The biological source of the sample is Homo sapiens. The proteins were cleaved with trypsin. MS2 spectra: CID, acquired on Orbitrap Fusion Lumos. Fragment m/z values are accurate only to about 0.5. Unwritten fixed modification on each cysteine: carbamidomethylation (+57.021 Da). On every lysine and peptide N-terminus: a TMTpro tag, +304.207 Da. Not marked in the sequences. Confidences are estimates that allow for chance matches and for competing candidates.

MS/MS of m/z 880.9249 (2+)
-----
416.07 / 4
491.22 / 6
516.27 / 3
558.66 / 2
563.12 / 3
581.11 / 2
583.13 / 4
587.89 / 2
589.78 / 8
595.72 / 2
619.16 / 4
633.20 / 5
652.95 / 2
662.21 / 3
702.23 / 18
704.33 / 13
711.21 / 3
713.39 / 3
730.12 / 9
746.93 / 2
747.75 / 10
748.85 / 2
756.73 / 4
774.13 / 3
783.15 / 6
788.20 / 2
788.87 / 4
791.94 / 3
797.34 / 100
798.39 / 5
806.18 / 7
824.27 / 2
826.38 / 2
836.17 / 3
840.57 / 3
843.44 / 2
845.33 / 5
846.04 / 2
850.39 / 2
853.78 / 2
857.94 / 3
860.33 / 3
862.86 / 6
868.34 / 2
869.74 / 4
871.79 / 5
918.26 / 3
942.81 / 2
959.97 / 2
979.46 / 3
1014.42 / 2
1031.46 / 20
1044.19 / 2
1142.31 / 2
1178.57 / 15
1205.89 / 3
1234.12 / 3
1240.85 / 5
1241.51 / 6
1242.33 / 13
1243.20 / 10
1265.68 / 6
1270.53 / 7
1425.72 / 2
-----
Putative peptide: WQQGNIFSCSVM
Match probability: 99%
Chemical formula: C71[13C]7H118N18[15N]2O22S2; Error: +0.3 ppm; Cleavages seen: 6 of 11; Protein: Immunoglobulin heavy constant gamma 3 (IGHG3, P01860); Location: 347-358; Protein's organism: Homo sapiens; Observed mass: 1759.835 Da; Cleavage: one end was not made by the enzyme
Assigned peaks: [(583.13, "y5"), (730.12, "y6"), (1270.53, "y11"), (491.22, "b1"), (619.16, "b2"), (1031.46, "b6"), (1178.57, "b7"), (1265.68, "b8"), (1425.72, "b9")]